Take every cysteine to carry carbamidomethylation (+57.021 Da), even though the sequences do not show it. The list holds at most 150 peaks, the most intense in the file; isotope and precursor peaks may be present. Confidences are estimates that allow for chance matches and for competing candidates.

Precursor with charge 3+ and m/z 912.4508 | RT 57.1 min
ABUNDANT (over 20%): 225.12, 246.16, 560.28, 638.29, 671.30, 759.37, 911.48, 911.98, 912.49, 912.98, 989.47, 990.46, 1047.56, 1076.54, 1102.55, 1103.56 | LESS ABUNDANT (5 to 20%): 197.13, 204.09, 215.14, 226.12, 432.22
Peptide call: ELEFDTDKDTVQLVITEAQQADAR, good
PTMs: none
Elemental formula: C116H187N31O45
Theoretical neutral mass: 2734.3297 Da
Precursor error: +0.3 ppm
Explained intensity: 61%
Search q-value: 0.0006
Protein's organism: Mus musculus
Neutral mass: 2734.331 Da
Residues the ladder does not order: E1-V14, T16-E17, A18-Q19, A21-D22, A23-R24
Peaks accounted for: a2+ = 215.14 | b2-H2O+ = 225.12 | y2+ = 246.16 | y4+ = 432.22 | y5+ = 560.28 | b11-H2O++ = 638.29 | y6-NH3+ = 671.30 | y7+ = 759.37 | y9+ = 989.47 | y9+ M+1 = 990.46 | y10+ = 1102.55 | y10+ M+1 = 1103.56

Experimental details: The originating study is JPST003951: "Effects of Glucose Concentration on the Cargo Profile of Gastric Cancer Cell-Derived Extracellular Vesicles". This one is from Mus musculus. Recorded for this sample: strain: GAN-KP gastric cancer cells; material: extracellular vesicles from conditioned medium. Cleaved with trypsin. Spectra were acquired on Q Exactive.